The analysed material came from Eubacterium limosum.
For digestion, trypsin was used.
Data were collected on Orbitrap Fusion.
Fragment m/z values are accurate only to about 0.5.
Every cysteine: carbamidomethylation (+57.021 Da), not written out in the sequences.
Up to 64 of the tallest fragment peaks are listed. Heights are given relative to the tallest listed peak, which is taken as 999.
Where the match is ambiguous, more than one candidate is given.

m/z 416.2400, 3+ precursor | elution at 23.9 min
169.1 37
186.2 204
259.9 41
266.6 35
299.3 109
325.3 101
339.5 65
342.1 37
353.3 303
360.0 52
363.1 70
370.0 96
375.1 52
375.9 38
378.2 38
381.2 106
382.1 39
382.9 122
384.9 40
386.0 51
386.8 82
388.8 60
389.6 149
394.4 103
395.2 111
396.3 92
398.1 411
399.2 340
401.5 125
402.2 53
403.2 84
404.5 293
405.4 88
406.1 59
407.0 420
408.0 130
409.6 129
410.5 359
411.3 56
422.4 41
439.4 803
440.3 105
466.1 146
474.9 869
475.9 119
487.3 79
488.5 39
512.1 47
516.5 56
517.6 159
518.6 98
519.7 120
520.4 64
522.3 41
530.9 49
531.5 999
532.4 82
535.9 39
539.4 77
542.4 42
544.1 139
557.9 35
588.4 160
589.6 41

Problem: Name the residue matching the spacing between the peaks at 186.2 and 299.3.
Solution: Observed difference: 113.1. Matching residue: leucine or isoleucine (L/I). Residue mass: 113.1.

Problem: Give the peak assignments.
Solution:
382.9: y_6++
439.4: y_7++
474.9: y_8++
531.5: y_9++
588.4: y_10++
186.2: b_2
299.3: b_3
370.0: b_4
403.2: y_3-H2O
410.5: precursor-H2O+++

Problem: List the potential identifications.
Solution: ANLALFVPHHK
Posterior probability: 99%

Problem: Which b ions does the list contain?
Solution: b2, b3 and b4.

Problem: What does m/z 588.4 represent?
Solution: Peak at m/z 588.4, assigned y_10++: the last 10 residues (NLALFVPHHK), charge 2+.